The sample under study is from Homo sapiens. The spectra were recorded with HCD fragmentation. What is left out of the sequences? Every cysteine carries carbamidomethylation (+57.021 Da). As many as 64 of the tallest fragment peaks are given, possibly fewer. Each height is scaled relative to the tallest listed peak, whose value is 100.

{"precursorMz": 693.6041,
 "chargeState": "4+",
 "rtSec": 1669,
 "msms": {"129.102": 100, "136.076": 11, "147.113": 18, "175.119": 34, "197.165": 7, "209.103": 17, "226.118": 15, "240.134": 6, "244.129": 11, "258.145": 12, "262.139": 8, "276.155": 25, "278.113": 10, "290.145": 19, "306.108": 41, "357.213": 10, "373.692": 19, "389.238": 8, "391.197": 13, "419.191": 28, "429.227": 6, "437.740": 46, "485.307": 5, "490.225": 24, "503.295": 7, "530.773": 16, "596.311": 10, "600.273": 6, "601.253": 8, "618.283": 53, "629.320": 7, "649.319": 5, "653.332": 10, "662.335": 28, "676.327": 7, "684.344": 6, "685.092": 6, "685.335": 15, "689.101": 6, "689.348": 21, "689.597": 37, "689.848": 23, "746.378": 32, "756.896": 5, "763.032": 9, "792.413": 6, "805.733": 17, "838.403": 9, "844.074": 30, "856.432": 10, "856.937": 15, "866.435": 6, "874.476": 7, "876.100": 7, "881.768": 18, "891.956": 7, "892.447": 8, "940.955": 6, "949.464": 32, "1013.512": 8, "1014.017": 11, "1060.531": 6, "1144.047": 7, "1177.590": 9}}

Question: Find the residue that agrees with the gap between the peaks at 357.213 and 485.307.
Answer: The residue mass of lysine (K) is 128.095, which matches the gap of 128.094.

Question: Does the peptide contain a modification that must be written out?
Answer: No, none to report.

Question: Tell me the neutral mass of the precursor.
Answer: 2770.387 Da, found by subtracting 1.00728 from the m/z and multiplying the difference by 4.

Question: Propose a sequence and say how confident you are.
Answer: KLDKENAIDRAEQAEADKKQAEDR, probability 99%

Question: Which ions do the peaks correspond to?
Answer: 175.119 [y1], 240.134 [internal KE-18], 244.129 [internal DK], 258.145 [internal KE], 290.145 [y2], 357.213 [b3], 373.692 [y6(2+)], 419.191 [y3], 429.227 [y7-17(2+)], 437.740 [y7(2+)], 485.307 [b4], 490.225 [y4], 530.773 [y9(2+)], 600.273 [y5-18], 601.253 [y5-17], 618.283 [y5], 689.101 [parent-18(4+)], 689.348 [parent-17(4+)], 689.597 [parent-17(4+)+i], 689.848 [parent-17(4+)+2i], 746.378 [y6], 763.032 [y20(3+)], 805.733 [y21(3+)], 844.074 [y22(3+)], 856.432 [b15(2+)], 856.937 [b15(2+)+i], 866.435 [b23(3+)], 874.476 [y7], 881.768 [y23(3+)], 891.956 [b16(2+)], 940.955 [b17-17(2+)], 949.464 [b17(2+)], 1013.512 [b18(2+)], 1014.017 [b18(2+)+i], 1060.531 [y9], 1144.047 [y20(2+)]